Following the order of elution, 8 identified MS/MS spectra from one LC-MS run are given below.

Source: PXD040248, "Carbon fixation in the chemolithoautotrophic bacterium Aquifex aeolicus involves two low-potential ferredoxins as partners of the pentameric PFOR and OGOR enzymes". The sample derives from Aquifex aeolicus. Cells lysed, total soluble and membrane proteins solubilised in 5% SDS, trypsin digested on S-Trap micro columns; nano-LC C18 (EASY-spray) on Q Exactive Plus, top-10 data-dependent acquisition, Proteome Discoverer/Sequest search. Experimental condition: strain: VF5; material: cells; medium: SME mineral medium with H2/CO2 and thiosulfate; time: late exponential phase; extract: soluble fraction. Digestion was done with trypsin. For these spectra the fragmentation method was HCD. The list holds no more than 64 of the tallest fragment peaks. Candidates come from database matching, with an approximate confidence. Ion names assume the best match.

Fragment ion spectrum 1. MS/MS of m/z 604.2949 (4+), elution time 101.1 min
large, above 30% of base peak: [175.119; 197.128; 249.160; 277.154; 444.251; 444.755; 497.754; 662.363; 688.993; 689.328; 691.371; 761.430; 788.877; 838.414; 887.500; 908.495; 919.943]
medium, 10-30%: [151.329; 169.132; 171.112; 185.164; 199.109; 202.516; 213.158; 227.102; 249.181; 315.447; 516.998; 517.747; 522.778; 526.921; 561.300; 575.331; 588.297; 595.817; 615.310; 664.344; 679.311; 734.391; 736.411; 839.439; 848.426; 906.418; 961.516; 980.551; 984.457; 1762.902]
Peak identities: 175.119: y1 +R, 662.363: y5, 961.516: y8 +EVA, 788.877: y13^2, 838.414: y14^2 +V, 919.943: y15^2 +Y, 984.457: y16^2 +E, 688.993: y17^3 +P, 516.998: y17^4, 277.154: b2 +YL, 249.160: a2, 689.328: y17^3 isotope
Assignment: YLAPEYVGEEHYEVAMEVKR via the M+2 peak
Confidence: 0.90
Formula: C109H162N26O34S
Monoisotopic mass: 2411.1467 Da
Explained intensity: 41%
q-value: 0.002

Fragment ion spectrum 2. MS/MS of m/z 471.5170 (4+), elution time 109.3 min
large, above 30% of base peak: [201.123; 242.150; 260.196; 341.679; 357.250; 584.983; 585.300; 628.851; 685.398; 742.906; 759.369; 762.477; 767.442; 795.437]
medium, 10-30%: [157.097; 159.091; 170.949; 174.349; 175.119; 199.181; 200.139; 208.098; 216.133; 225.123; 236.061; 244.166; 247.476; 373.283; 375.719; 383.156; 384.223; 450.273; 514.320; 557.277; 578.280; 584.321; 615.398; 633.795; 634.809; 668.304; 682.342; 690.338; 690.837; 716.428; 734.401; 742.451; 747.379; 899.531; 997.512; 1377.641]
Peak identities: 260.196: y2 +IK, 373.283: y3 +I, 615.398: y5 +EI, 762.477: y6 +F, 899.531: y7 +H, 450.273: y7^2, 514.320: y8^2 +K, 628.851: y10^2 +ND, 685.398: y11^2 +I, 742.906: y12^2 +D, 242.150: b2 +LQ, 734.401: y12-NH3^2, 225.123: b2-NH3, 690.338: b12-NH3^2, 690.837: b12-NH3^2 isotope
Assignment: LQGVDINDKHFEIIIK via the M+1 peak
Confidence: 0.99
Formula: C86H140N22O25
Monoisotopic mass: 1881.0360 Da
Explained intensity: 35%
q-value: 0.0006

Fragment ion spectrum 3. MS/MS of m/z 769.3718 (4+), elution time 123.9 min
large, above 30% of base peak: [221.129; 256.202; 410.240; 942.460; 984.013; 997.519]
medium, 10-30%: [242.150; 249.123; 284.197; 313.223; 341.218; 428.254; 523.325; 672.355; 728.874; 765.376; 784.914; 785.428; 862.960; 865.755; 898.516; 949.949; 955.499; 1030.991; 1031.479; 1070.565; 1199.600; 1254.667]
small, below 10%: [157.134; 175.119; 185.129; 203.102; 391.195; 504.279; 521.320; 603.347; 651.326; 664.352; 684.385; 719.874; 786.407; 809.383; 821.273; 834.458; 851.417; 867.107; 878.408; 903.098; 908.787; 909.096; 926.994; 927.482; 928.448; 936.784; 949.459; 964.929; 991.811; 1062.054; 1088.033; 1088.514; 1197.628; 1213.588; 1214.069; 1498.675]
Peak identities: 175.119: y1 +R, 521.320: y4 +AFK, 684.385: y5 +Y, 785.428: y6 +T, 898.516: y7 +I, 1070.565: y9 +GD, 1199.600: y10 +E, 664.352: y11^2 +K, 728.874: y12^2 +E, 949.459: y15^2 +YYD, 1030.991: y16^2 +Y, 865.755: y21^3, 908.787: y22^3 +E, 942.460: y23^3 +T, 249.123: b2 +TF, 719.874: y12-H2O^2, 221.129: a2
Assignment: TFTEGLNHIYYYDEKEGDITYAFKR via the M+1 peak
Confidence: 0.98
Formula: C142H201N33O44
Monoisotopic mass: 3072.4505 Da
Explained intensity: 34%
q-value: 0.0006

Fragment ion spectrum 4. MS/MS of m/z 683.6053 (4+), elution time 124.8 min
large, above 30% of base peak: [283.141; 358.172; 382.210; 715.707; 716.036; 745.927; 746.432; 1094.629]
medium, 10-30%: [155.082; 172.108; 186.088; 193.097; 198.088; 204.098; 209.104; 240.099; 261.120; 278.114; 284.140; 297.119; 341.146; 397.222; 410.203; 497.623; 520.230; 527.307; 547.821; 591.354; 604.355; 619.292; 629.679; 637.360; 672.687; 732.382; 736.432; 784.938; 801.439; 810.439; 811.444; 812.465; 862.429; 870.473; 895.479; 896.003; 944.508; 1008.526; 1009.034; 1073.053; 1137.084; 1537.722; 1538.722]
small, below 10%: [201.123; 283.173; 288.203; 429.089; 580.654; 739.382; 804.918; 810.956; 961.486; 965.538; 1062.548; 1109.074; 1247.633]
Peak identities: 204.098: y2 +QG, 261.120: y3 +G, 358.172: y4 +P, 209.104: b2 +HA, 637.360: b6, 736.432: b7 +V, 870.473: b15^2, 580.654: b15^3, 629.679: b16^3 +F, 1008.526: b17^2 +E, 672.687: b17^3, 1073.053: b18^2 +E, 715.707: b18^3, 739.382: b19^3 +A, 1137.084: b20^2 +G, 186.088: y2-H2O, 341.146: y4-NH3, 283.141: int. PGQ, 382.210: int. VPGQ, 716.036: b18^3 isotope, 1009.034: b17^2 isotope
Assignment: HAITTIVPHERLEIEFEEAGVPGQG via the M+2 peak
Confidence: 0.99
Formula: C121H189N33O39
Monoisotopic mass: 2728.3820 Da
Explained intensity: 43%
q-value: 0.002

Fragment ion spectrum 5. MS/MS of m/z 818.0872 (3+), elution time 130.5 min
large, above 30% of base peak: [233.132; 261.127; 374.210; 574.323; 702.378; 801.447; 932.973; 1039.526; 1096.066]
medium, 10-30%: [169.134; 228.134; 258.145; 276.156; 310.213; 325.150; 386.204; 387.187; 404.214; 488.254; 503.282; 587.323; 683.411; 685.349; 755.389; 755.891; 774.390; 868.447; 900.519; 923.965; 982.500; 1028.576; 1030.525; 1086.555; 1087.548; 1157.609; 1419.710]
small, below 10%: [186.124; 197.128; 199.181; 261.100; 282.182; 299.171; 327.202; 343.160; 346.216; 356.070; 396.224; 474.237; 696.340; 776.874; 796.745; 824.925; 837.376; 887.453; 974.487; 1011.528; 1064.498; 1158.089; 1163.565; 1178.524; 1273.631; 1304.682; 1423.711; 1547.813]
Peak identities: 276.156: y2 +EK, 404.214: y3 +Q, 503.282: y4 +V, 574.323: y5 +A, 702.378: y6 +Q, 801.447: y7 +V, 900.519: y8 +V, 1028.576: y9 +Q, 1157.609: y10 +E, 1304.682: y11 +F, 1419.710: y12 +D, 1547.813: y13 +K, 824.925: y14^2 +T, 868.447: y15^2 +S, 932.973: y16^2 +E, 982.500: y17^2 +V, 1039.526: y18^2 +N, 1096.066: y19^2 +I, 261.127: b2 +M(ox)L, 374.210: b3 +I, 488.254: b4 +N, 587.323: b5 +V, 258.145: y2-H2O, 386.204: y3-H2O, 387.187: y3-NH3, 685.349: y6-NH3, 923.965: y16-H2O^2, 1030.525: y18-H2O^2, 1087.548: y19-NH3^2, 197.128: b2-CH4SO, 310.213: b3-CH4SO, 233.132: a2, 346.216: a3, 228.134: int. IN, 299.171: int. VQA, 325.150: int. NVE-H2O, 327.202: int. INV, 343.160: int. NVE
Assignment: M(ox)LINVESTKDFEQVVQAVQEK via the M+1 peak
Confidence: 0.99
Formula: C106H175N27O37S
Monoisotopic mass: 2450.2363 Da
Explained intensity: 80%
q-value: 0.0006

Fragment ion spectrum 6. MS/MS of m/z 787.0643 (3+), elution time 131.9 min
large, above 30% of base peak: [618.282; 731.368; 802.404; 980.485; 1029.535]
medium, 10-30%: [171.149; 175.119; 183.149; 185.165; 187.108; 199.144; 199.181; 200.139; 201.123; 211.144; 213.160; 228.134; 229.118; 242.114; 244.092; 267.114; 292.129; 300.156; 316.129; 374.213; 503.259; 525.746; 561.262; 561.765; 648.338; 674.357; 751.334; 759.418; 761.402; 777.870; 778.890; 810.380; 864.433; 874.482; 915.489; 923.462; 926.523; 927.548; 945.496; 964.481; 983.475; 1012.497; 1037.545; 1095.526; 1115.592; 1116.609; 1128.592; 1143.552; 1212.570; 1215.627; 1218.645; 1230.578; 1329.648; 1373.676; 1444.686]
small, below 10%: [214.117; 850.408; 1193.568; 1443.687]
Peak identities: 175.119: y1 +R, 374.213: y3 +AQ, 503.259: y4 +E, 618.282: y5 +D, 731.368: y6 +L, 802.404: y7 +A, 915.489: y8 +L, 1029.535: y9 +N, 1128.592: y10 +V, 1215.627: y11 +S, 810.380: b6, 923.462: b7 +L, 980.485: b8 +G, 1143.552: b9 +Y, 1230.578: b10 +S, 1329.648: b11 +V, 1443.687: b12 +N, 778.890: b13^2 +L, 1012.497: y9-NH3, 1212.570: b10-H2O, 187.108: int. SV, 200.139: int. NL-CO, 201.123: int. LD-CO, 214.117: int. VN, 228.134: int. NL, 229.118: int. LD, 300.156: int. ELG, 1444.686: b12 isotope
Assignment: TFREFELGYSVNLALDEAQR via the M+1 peak
Confidence: 0.99
Formula: C105H160N28O34
Monoisotopic mass: 2357.1652 Da
Explained intensity: 61%
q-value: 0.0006

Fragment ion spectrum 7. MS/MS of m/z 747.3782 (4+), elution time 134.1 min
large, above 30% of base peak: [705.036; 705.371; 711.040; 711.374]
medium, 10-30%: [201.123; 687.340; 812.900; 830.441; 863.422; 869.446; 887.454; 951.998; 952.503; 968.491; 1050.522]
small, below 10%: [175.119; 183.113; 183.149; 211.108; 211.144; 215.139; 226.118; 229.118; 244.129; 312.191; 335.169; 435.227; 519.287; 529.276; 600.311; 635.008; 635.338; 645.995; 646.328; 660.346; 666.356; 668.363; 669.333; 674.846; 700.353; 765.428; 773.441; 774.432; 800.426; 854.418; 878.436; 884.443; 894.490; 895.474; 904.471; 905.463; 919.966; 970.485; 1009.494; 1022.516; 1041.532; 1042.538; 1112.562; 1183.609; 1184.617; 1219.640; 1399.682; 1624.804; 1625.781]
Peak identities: 175.119: y1 +R, 660.346: y5, 904.471: y7 +ML, 1041.532: y8 +H, 1112.562: y9 +A, 1183.609: y10 +A, 1399.682: y12 +SE, 1624.804: y14 +PQ, 812.900: y14^2, 863.422: y15^2 +T, 919.966: y16^2 +I, 968.491: y17^2 +P, 645.995: y17^3, 529.276: b5, 600.311: b6 +A, 687.340: b7 +S, 800.426: b8 +I, 887.454: b9 +S, 1050.522: b10 +Y, 854.418: y15-H2O^2, 669.333: b7-H2O, 335.169: b7-H2O^2, 869.446: b9-H2O, 435.227: b9-H2O^2, 312.191: int. PIT, 646.328: y17^3 isotope, 1042.538: y8 isotope, 1184.617: y10 isotope
Assignment: RASVDASISYPITPQSEAAHMLGELWR via the M+1 peak
Confidence: 0.99
Formula: C131H205N37O41S
Monoisotopic mass: 2984.4814 Da
Explained intensity: 32%
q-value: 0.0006

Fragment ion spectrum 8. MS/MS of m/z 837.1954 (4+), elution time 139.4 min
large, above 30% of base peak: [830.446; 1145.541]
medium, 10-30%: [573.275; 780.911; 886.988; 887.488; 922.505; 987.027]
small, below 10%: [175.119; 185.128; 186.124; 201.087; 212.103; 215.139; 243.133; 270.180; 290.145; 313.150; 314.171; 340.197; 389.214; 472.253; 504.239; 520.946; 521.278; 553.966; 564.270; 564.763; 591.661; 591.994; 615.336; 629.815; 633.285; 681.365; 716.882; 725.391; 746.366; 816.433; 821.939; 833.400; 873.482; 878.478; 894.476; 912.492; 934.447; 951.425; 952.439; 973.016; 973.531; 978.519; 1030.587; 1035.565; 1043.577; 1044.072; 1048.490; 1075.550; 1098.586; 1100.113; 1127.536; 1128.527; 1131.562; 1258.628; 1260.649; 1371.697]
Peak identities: 175.119: y1 +R, 290.145: y2 +D, 389.214: y3 +V, 504.239: y4 +D, 633.285: y5 +E, 746.366: y6 +L, 833.400: y7 +S, 934.447: y8 +T, 1048.490: y9 +N, 1145.541: y10 +P, 573.275: y10^2, 1258.628: y11 +L, 629.815: y11^2, 186.124: b2 +GK, 681.365: b12^2, 716.882: b13^2 +A, 780.911: b14^2 +Q, 520.946: b14^3, 830.446: b15^2 +V, 553.966: b15^3, 886.988: b16^2 +L, 591.661: b16^3, 922.505: b17^2 +A, 615.336: b17^3, 987.027: b18^2 +E, 1043.577: b19^2 +L, 1100.113: b20^2 +L, 1127.536: y10-H2O, 564.270: y10-H2O^2, 564.763: y10-NH3^2, 821.939: b15-NH3^2, 878.478: b16-NH3^2, 978.519: b18-NH3^2, 185.128: int. LA, 201.087: int. AE, 212.103: int. PN, 215.139: int. EL-CO, 243.133: int. EL, 313.150: int. PTN, 314.171: int. LAE, 340.197: int. KPN, 521.278: b14^3 isotope, 591.994: b16^3 isotope, 887.488: b16^2 isotope, 1044.072: b19^2 isotope
Assignment: GKPNKPTNIFYTAQVLAELLPNTSLEDVDR via the M+2 peak
Confidence: 0.99
Formula: C149H239N39O48
Monoisotopic mass: 3342.7460 Da
Explained intensity: 87%
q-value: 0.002